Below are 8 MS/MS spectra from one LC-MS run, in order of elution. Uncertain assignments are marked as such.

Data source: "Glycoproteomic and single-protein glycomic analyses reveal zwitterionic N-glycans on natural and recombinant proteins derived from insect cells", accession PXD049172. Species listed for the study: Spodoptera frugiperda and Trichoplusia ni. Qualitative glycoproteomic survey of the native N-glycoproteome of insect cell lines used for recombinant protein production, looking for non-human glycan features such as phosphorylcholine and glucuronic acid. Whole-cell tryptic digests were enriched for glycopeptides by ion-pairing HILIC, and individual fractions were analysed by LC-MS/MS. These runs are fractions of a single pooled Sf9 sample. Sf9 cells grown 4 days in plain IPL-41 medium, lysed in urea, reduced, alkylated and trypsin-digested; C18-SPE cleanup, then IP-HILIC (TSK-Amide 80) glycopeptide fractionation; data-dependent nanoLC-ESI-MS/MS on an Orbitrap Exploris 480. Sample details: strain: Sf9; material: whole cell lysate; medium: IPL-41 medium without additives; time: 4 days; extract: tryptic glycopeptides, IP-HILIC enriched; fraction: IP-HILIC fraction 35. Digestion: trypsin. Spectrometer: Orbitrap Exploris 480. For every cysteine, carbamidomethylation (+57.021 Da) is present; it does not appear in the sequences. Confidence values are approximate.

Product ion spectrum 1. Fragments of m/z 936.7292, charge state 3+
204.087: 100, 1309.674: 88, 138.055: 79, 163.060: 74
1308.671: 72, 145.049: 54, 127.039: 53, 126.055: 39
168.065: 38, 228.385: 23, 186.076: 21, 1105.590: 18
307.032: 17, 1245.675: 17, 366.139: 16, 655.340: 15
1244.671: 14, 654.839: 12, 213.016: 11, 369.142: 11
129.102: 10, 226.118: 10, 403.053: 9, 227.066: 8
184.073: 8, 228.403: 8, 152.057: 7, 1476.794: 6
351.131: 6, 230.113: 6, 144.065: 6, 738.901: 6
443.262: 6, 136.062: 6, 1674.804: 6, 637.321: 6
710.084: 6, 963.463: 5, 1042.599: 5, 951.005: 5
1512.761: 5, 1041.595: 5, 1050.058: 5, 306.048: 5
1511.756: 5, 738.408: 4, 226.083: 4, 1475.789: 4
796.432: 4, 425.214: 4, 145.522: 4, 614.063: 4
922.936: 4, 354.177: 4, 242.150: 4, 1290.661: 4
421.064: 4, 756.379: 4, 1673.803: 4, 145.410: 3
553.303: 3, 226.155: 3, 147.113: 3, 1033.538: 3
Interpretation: IQN(+1702.58)LTM(+15.99)IEK
Est. probability: 90%
Other contenders: n/a
Matched intensity: 51% | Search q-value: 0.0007 | Neutral mass: 2807.166 Da
Annotation:
204.087: 100 [oxonium HexNAc], 1309.674: 88 [Y1 M+1], 138.055: 79 [oxonium HexNAc fragment], 163.060: 74 [n/a]
1308.671: 72 [Y1], 145.049: 54 [n/a], 127.039: 53 [n/a], 126.055: 39 [n/a]
168.065: 38 [oxonium HexNAc-2H2O], 228.385: 23 [n/a], 186.076: 21 [oxonium HexNAc-H2O], 1105.590: 18 [Y0]
307.032: 17 [n/a], 1245.675: 17 [n/a], 366.139: 16 [oxonium HexHexNAc], 655.340: 15 [Y1++ M+1]
1244.671: 14 [n/a], 654.839: 12 [Y1++], 213.016: 11 [n/a], 369.142: 11 [n/a]
129.102: 10 [y1-H2O], 226.118: 10 [n/a], 403.053: 9 [n/a], 227.066: 8 [n/a]
184.073: 8 [n/a], 228.403: 8 [n/a], 152.057: 7 [n/a], 1476.794: 6 [n/a]
351.131: 6 [n/a], 230.113: 6 [n/a], 144.065: 6 [oxonium HexNAc fragment], 738.901: 6 [n/a]
443.262: 6 [n/a], 136.062: 6 [n/a], 1674.804: 6 [Y3 M+1], 637.321: 6 [y5]
710.084: 6 [n/a], 963.463: 5 [n/a], 1042.599: 5 [n/a], 951.005: 5 [n/a]
1512.761: 5 [Y2 M+1], 1041.595: 5 [n/a], 1050.058: 5 [n/a], 306.048: 5 [n/a]
1511.756: 5 [Y2], 738.408: 4 [n/a], 226.083: 4 [n/a], 1475.789: 4 [n/a]
796.432: 4 [n/a], 425.214: 4 [n/a], 145.522: 4 [n/a], 614.063: 4 [n/a]
922.936: 4 [n/a], 354.177: 4 [n/a], 242.150: 4 [b2], 1290.661: 4 [n/a]
421.064: 4 [n/a], 756.379: 4 [Y2++], 1673.803: 4 [Y3], 145.410: 3 [n/a]
553.303: 3 [b5-NH3], 226.155: 3 [n/a], 147.113: 3 [y1], 1033.538: 3 [n/a]

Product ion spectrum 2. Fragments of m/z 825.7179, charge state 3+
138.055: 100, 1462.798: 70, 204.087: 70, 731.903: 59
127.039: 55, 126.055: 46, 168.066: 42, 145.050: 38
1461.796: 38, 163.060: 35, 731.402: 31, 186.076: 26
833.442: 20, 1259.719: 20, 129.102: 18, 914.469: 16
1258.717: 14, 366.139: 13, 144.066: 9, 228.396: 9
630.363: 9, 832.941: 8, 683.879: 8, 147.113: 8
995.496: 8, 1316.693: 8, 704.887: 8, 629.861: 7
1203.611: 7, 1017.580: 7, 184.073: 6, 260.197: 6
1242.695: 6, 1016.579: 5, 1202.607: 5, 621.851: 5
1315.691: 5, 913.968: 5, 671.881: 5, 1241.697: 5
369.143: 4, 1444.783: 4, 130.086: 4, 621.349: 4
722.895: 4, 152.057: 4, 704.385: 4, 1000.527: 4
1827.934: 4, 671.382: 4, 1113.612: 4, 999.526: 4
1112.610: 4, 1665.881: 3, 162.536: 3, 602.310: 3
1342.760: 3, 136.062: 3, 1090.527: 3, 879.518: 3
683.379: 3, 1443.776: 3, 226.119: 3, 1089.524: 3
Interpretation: KN(+1216.42)HTYELLIK
Est. probability: 90%
Other contenders: n/a
Matched intensity: 49% | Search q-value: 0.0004 | Neutral mass: 2474.132 Da
Annotation:
138.055: 100 [oxonium HexNAc fragment], 1462.798: 70 [n/a], 204.087: 70 [oxonium HexNAc], 731.903: 59 [n/a]
127.039: 55 [n/a], 126.055: 46 [n/a], 168.066: 42 [oxonium HexNAc-2H2O], 145.050: 38 [n/a]
1461.796: 38 [Y1], 163.060: 35 [n/a], 731.402: 31 [Y1++], 186.076: 26 [oxonium HexNAc-H2O]
833.442: 20 [n/a], 1259.719: 20 [Y0 M+1], 129.102: 18 [y1-H2O], 914.469: 16 [n/a]
1258.717: 14 [Y0], 366.139: 13 [oxonium HexHexNAc], 144.066: 9 [oxonium HexNAc fragment], 228.396: 9 [n/a]
630.363: 9 [Y0++ M+1], 832.941: 8 [Y2++], 683.879: 8 [n/a], 147.113: 8 [y1]
995.496: 8 [n/a], 1316.693: 8 [n/a], 704.887: 8 [n/a], 629.861: 7 [Y0++]
1203.611: 7 [n/a], 1017.580: 7 [y8 M+1], 184.073: 6 [n/a], 260.197: 6 [y2]
1242.695: 6 [n/a], 1016.579: 5 [y8], 1202.607: 5 [n/a], 621.851: 5 [n/a]
1315.691: 5 [n/a], 913.968: 5 [Y3++], 671.881: 5 [n/a], 1241.697: 5 [n/a]
369.143: 4 [n/a], 1444.783: 4 [n/a], 130.086: 4 [y1-NH3], 621.349: 4 [n/a]
722.895: 4 [n/a], 152.057: 4 [n/a], 704.385: 4 [n/a], 1000.527: 4 [b8 M+1]
1827.934: 4 [n/a], 671.382: 4 [n/a], 1113.612: 4 [b9 M+1], 999.526: 4 [b8]
1112.610: 4 [b9], 1665.881: 3 [n/a], 162.536: 3 [n/a], 602.310: 3 [n/a]
1342.760: 3 [n/a], 136.062: 3 [n/a], 1090.527: 3 [n/a], 879.518: 3 [y7]
683.379: 3 [n/a], 1443.776: 3 [n/a], 226.119: 3 [b2-NH3], 1089.524: 3 [n/a]

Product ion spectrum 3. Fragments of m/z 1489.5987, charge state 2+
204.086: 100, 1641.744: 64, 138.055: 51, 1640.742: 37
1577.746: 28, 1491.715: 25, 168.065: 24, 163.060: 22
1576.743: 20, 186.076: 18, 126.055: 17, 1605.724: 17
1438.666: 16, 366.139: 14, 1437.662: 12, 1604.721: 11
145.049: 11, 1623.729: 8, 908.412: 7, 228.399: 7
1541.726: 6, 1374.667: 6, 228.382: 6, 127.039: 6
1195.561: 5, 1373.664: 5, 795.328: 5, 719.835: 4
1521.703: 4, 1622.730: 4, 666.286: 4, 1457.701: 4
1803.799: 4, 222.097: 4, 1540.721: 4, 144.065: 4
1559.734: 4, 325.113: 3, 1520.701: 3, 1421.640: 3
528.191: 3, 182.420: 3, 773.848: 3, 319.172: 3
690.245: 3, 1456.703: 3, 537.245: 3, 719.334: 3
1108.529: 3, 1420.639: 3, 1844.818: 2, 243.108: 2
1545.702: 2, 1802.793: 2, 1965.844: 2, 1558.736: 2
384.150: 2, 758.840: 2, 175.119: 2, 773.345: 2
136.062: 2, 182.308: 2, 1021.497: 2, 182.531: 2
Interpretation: N(+1540.53)QSSILEEAM(+15.99)GSR
Est. probability: 90%
Other contenders: n/a
Matched intensity: 58% | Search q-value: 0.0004 | Neutral mass: 2977.183 Da
Annotation:
204.086: 100 [oxonium HexNAc], 1641.744: 64 [Y1 M+1], 138.055: 51 [oxonium HexNAc fragment], 1640.742: 37 [Y1]
1577.746: 28 [n/a], 1491.715: 25 [n/a], 168.065: 24 [oxonium HexNAc-2H2O], 163.060: 22 [n/a]
1576.743: 20 [n/a], 186.076: 18 [oxonium HexNAc-H2O], 126.055: 17 [n/a], 1605.724: 17 [n/a]
1438.666: 16 [Y0 M+1], 366.139: 14 [oxonium HexHexNAc], 1437.662: 12 [Y0], 1604.721: 11 [n/a]
145.049: 11 [n/a], 1623.729: 8 [n/a], 908.412: 7 [y8], 228.399: 7 [n/a]
1541.726: 6 [n/a], 1374.667: 6 [n/a], 228.382: 6 [n/a], 127.039: 6 [n/a]
1195.561: 5 [y11], 1373.664: 5 [n/a], 795.328: 5 [y7], 719.835: 4 [n/a]
1521.703: 4 [n/a], 1622.730: 4 [n/a], 666.286: 4 [y6], 1457.701: 4 [n/a]
1803.799: 4 [n/a], 222.097: 4 [n/a], 1540.721: 4 [n/a], 144.065: 4 [oxonium HexNAc fragment]
1559.734: 4 [n/a], 325.113: 3 [n/a], 1520.701: 3 [n/a], 1421.640: 3 [n/a]
528.191: 3 [oxonium Hex2HexNAc], 182.420: 3 [n/a], 773.848: 3 [n/a], 319.172: 3 [y3]
690.245: 3 [n/a], 1456.703: 3 [n/a], 537.245: 3 [y5], 719.334: 3 [Y0++]
1108.529: 3 [y10], 1420.639: 3 [n/a], 1844.818: 2 [n/a], 243.108: 2 [b2]
1545.702: 2 [n/a], 1802.793: 2 [n/a], 1965.844: 2 [n/a], 1558.736: 2 [n/a]
384.150: 2 [n/a], 758.840: 2 [n/a], 175.119: 2 [y1], 773.345: 2 [n/a]
136.062: 2 [n/a], 182.308: 2 [n/a], 1021.497: 2 [y9], 182.531: 2 [n/a]

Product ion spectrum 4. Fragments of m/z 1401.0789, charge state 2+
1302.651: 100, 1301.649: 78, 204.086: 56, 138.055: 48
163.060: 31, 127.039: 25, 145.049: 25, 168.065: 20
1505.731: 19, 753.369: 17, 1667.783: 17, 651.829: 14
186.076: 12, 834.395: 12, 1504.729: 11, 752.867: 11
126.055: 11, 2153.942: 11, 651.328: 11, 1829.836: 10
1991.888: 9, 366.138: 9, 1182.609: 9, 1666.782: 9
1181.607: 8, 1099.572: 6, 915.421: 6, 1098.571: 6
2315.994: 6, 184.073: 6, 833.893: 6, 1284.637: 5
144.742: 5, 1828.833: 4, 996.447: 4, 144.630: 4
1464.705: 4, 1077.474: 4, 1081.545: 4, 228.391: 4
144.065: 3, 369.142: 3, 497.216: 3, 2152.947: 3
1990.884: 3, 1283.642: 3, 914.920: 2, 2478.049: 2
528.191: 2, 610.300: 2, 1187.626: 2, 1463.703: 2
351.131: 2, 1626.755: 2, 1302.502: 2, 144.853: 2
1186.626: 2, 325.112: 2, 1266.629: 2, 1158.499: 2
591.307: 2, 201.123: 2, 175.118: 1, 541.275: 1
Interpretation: DLMHLN(+1702.58)LSR
Est. probability: 90%
Other contenders: n/a
Matched intensity: 67% | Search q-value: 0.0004 | Neutral mass: 2800.143 Da
Annotation:
1302.651: 100 [Y1 M+1], 1301.649: 78 [Y1], 204.086: 56 [oxonium HexNAc], 138.055: 48 [oxonium HexNAc fragment]
163.060: 31 [n/a], 127.039: 25 [n/a], 145.049: 25 [n/a], 168.065: 20 [oxonium HexNAc-2H2O]
1505.731: 19 [Y2 M+1], 753.369: 17 [Y2++ M+1], 1667.783: 17 [Y3 M+1], 651.829: 14 [Y1++ M+1]
186.076: 12 [oxonium HexNAc-H2O], 834.395: 12 [n/a], 1504.729: 11 [Y2], 752.867: 11 [Y2++]
126.055: 11 [n/a], 2153.942: 11 [n/a], 651.328: 11 [Y1++], 1829.836: 10 [n/a]
1991.888: 9 [n/a], 366.138: 9 [oxonium HexHexNAc], 1182.609: 9 [n/a], 1666.782: 9 [Y3]
1181.607: 8 [n/a], 1099.572: 6 [Y0 M+1], 915.421: 6 [n/a], 1098.571: 6 [Y0]
2315.994: 6 [n/a], 184.073: 6 [n/a], 833.893: 6 [Y3++], 1284.637: 5 [n/a]
144.742: 5 [n/a], 1828.833: 4 [Y4], 996.447: 4 [n/a], 144.630: 4 [n/a]
1464.705: 4 [n/a], 1077.474: 4 [n/a], 1081.545: 4 [n/a], 228.391: 4 [n/a]
144.065: 3 [oxonium HexNAc fragment], 369.142: 3 [n/a], 497.216: 3 [b4], 2152.947: 3 [n/a]
1990.884: 3 [Y5], 1283.642: 3 [n/a], 914.920: 2 [Y4++], 2478.049: 2 [n/a]
528.191: 2 [oxonium Hex2HexNAc], 610.300: 2 [b5], 1187.626: 2 [n/a], 1463.703: 2 [n/a]
351.131: 2 [n/a], 1626.755: 2 [n/a], 1302.502: 2 [n/a], 144.853: 2 [n/a]
1186.626: 2 [n/a], 325.112: 2 [n/a], 1266.629: 2 [n/a], 1158.499: 2 [n/a]
591.307: 2 [n/a], 201.123: 2 [a2], 175.118: 1 [y1], 541.275: 1 [n/a]

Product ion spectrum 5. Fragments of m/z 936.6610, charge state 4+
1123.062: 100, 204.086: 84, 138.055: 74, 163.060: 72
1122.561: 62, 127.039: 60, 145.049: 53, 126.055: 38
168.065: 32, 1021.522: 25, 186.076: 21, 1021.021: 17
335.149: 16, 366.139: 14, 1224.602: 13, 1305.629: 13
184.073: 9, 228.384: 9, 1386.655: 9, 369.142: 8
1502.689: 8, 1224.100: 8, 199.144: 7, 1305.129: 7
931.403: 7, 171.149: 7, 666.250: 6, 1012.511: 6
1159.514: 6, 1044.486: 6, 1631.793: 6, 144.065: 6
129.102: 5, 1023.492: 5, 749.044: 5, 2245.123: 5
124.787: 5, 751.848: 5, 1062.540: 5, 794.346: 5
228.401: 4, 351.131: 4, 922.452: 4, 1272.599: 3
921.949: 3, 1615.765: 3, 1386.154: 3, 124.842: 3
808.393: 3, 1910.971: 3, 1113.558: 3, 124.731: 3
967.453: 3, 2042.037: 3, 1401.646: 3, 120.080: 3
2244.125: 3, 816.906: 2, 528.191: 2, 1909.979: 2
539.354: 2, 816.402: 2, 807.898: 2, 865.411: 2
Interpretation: VVLN(+1702.58)ITEIDIHKSEDCR
Est. probability: 90%
Other contenders: n/a
Matched intensity: 65% | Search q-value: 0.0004 | Protein: Metalloendopeptidase (LOC118268162, A0A9R0D3C5) | Taxon: Spodoptera frugiperda | Neutral mass: 3742.615 Da
Annotation:
1123.062: 100 [Y1++ M+1], 204.086: 84 [oxonium HexNAc], 138.055: 74 [oxonium HexNAc fragment], 163.060: 72 [n/a]
1122.561: 62 [Y1++], 127.039: 60 [n/a], 145.049: 53 [n/a], 126.055: 38 [n/a]
168.065: 32 [oxonium HexNAc-2H2O], 1021.522: 25 [Y0++ M+1], 186.076: 21 [oxonium HexNAc-H2O], 1021.021: 17 [Y0++]
335.149: 16 [y2], 366.139: 14 [oxonium HexHexNAc], 1224.602: 13 [Y2++ M+1], 1305.629: 13 [Y3++ M+1]
184.073: 9 [n/a], 228.384: 9 [n/a], 1386.655: 9 [Y4++ M+1], 369.142: 8 [n/a]
1502.689: 8 [y12], 1224.100: 8 [Y2++], 199.144: 7 [b2], 1305.129: 7 [Y3++]
931.403: 7 [y7], 171.149: 7 [a2], 666.250: 6 [y5], 1012.511: 6 [n/a]
1159.514: 6 [y9], 1044.486: 6 [y8], 1631.793: 6 [n/a], 144.065: 6 [oxonium HexNAc fragment]
129.102: 5 [n/a], 1023.492: 5 [n/a], 749.044: 5 [n/a], 2245.123: 5 [Y1 M+1]
124.787: 5 [n/a], 751.848: 5 [y12++], 1062.540: 5 [n/a], 794.346: 5 [y6]
228.401: 4 [n/a], 351.131: 4 [n/a], 922.452: 4 [y15++ M+1], 1272.599: 3 [y10]
921.949: 3 [y15++], 1615.765: 3 [y13], 1386.154: 3 [Y4++], 124.842: 3 [n/a]
808.393: 3 [y13++], 1910.971: 3 [n/a], 1113.558: 3 [n/a], 124.731: 3 [n/a]
967.453: 3 [n/a], 2042.037: 3 [n/a], 1401.646: 3 [y11], 120.080: 3 [n/a]
2244.125: 3 [Y1], 816.906: 2 [n/a], 528.191: 2 [oxonium Hex2HexNAc], 1909.979: 2 [n/a]
539.354: 2 [b5], 816.402: 2 [Y2+++], 807.898: 2 [n/a], 865.411: 2 [y14++]

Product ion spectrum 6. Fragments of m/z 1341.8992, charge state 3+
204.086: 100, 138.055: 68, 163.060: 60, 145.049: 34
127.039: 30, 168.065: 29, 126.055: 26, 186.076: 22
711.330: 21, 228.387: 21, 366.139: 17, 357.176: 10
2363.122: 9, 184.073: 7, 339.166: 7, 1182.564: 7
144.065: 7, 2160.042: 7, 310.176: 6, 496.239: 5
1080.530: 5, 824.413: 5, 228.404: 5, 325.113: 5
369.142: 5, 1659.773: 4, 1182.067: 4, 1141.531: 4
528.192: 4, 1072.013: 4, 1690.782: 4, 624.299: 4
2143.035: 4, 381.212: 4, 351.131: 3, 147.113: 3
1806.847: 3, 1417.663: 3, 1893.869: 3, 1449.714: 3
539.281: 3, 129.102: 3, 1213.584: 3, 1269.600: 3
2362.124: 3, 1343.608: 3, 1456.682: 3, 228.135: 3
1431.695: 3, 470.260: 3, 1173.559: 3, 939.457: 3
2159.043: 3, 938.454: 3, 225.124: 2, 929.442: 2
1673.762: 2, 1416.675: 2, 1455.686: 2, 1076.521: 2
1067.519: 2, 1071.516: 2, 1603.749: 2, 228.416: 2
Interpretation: ELNLSFNQFQNISQDAYK and an N-glycan of composition HexNAc2Hex9 (+1864.634 Da), position not fixed by the fragments
Est. probability: 90%
Other contenders: n/a
Neutral mass: 4022.676 Da
Annotation:
204.086: 100 [oxonium HexNAc], 138.055: 68 [oxonium HexNAc fragment], 163.060: 60 [n/a], 145.049: 34 [n/a]
127.039: 30 [n/a], 168.065: 29 [oxonium HexNAc-2H2O], 126.055: 26 [n/a], 186.076: 22 [oxonium HexNAc-H2O]
711.330: 21 [y6], 228.387: 21 [n/a], 366.139: 17 [oxonium HexHexNAc], 357.176: 10 [b3]
2363.122: 9 [n/a], 184.073: 7 [n/a], 339.166: 7 [b3-H2O], 1182.564: 7 [n/a]
144.065: 7 [oxonium HexNAc fragment], 2160.042: 7 [n/a], 310.176: 6 [y2], 496.239: 5 [y4]
1080.530: 5 [n/a], 824.413: 5 [y7], 228.404: 5 [n/a], 325.113: 5 [n/a]
369.142: 5 [n/a], 1659.773: 4 [n/a], 1182.067: 4 [n/a], 1141.531: 4 [n/a]
528.192: 4 [oxonium Hex2HexNAc], 1072.013: 4 [n/a], 1690.782: 4 [n/a], 624.299: 4 [y5]
2143.035: 4 [n/a], 381.212: 4 [y3], 351.131: 3 [n/a], 147.113: 3 [y1]
1806.847: 3 [n/a], 1417.663: 3 [n/a], 1893.869: 3 [n/a], 1449.714: 3 [n/a]
539.281: 3 [b5-H2O], 129.102: 3 [y1-H2O], 1213.584: 3 [y10], 1269.600: 3 [n/a]
2362.124: 3 [Y1], 1343.608: 3 [n/a], 1456.682: 3 [y12 M+1], 228.135: 3 [internal-LN]
1431.695: 3 [b12-NH3], 470.260: 3 [b4], 1173.559: 3 [n/a], 939.457: 3 [y8 M+1]
2159.043: 3 [Y0], 938.454: 3 [y8], 225.124: 2 [b2-H2O], 929.442: 2 [b8-NH3]
1673.762: 2 [n/a], 1416.675: 2 [n/a], 1455.686: 2 [y12], 1076.521: 2 [n/a]
1067.519: 2 [n/a], 1071.516: 2 [n/a], 1603.749: 2 [n/a], 228.416: 2 [n/a]

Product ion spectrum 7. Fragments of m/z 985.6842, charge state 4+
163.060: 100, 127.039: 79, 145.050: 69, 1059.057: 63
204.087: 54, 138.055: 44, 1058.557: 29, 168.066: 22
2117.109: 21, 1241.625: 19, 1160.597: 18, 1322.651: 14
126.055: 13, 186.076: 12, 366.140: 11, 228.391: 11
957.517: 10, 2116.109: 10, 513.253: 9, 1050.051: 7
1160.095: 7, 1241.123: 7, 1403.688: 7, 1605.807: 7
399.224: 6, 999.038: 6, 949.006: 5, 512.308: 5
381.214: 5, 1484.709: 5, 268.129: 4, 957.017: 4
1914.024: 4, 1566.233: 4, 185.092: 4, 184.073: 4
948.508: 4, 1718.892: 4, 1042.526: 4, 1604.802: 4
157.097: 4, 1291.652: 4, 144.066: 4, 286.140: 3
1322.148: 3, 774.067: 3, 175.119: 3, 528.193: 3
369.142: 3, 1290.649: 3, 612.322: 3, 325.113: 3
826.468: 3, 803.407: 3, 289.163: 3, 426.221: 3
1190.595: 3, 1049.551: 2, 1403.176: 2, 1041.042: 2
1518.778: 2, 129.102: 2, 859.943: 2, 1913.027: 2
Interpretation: SPTLLSNLTFLNVSHNR + an N-glycan of composition HexNAc2Hex10 (+2026.687 Da) (site open)
Est. probability: 90%
Other contenders: n/a
Neutral mass: 3938.708 Da
Annotation:
163.060: 100 [n/a], 127.039: 79 [n/a], 145.050: 69 [n/a], 1059.057: 63 [Y1++ M+1]
204.087: 54 [oxonium HexNAc], 138.055: 44 [oxonium HexNAc fragment], 1058.557: 29 [Y1++], 168.066: 22 [oxonium HexNAc-2H2O]
2117.109: 21 [Y1 M+1], 1241.625: 19 [Y3++ M+1], 1160.597: 18 [Y2++ M+1], 1322.651: 14 [n/a]
126.055: 13 [n/a], 186.076: 12 [oxonium HexNAc-H2O], 366.140: 11 [oxonium HexHexNAc], 228.391: 11 [n/a]
957.517: 10 [n/a], 2116.109: 10 [Y1], 513.253: 9 [y4], 1050.051: 7 [n/a]
1160.095: 7 [Y2++], 1241.123: 7 [Y3++], 1403.688: 7 [Y5++ M+1], 1605.807: 7 [n/a]
399.224: 6 [b4], 999.038: 6 [n/a], 949.006: 5 [n/a], 512.308: 5 [b5]
381.214: 5 [b4-H2O], 1484.709: 5 [n/a], 268.129: 4 [b3-H2O], 957.017: 4 [Y0++]
1914.024: 4 [Y0 M+1], 1566.233: 4 [n/a], 185.092: 4 [b2], 184.073: 4 [n/a]
948.508: 4 [n/a], 1718.892: 4 [n/a], 1042.526: 4 [n/a], 1604.802: 4 [n/a]
157.097: 4 [a2], 1291.652: 4 [n/a], 144.066: 4 [oxonium HexNAc fragment], 286.140: 3 [b3]
1322.148: 3 [Y4++], 774.067: 3 [n/a], 175.119: 3 [y1], 528.193: 3 [oxonium Hex2HexNAc]
369.142: 3 [n/a], 1290.649: 3 [n/a], 612.322: 3 [y5], 325.113: 3 [n/a]
826.468: 3 [b8], 803.407: 3 [n/a], 289.163: 3 [y2], 426.221: 3 [y3]
1190.595: 3 [n/a], 1049.551: 2 [n/a], 1403.176: 2 [Y5++], 1041.042: 2 [n/a]
1518.778: 2 [n/a], 129.102: 2 [n/a], 859.943: 2 [n/a], 1913.027: 2 [Y0]

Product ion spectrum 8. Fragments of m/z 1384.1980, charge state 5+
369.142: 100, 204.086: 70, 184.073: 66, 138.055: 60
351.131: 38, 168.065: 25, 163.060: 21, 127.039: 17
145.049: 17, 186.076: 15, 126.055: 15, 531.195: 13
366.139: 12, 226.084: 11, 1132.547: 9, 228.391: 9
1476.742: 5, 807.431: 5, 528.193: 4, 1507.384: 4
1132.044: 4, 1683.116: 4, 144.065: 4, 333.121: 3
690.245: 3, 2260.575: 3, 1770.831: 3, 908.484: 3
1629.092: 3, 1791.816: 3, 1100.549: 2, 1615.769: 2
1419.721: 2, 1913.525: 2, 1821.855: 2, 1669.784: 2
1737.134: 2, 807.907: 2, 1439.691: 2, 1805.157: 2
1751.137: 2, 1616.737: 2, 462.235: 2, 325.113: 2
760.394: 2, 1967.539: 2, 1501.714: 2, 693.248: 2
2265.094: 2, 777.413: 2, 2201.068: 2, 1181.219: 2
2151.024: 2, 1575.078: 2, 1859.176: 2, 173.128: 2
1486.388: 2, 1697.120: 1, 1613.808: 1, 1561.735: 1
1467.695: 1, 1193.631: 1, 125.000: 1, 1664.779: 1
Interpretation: no confident match
Neutral mass: 6915.954 Da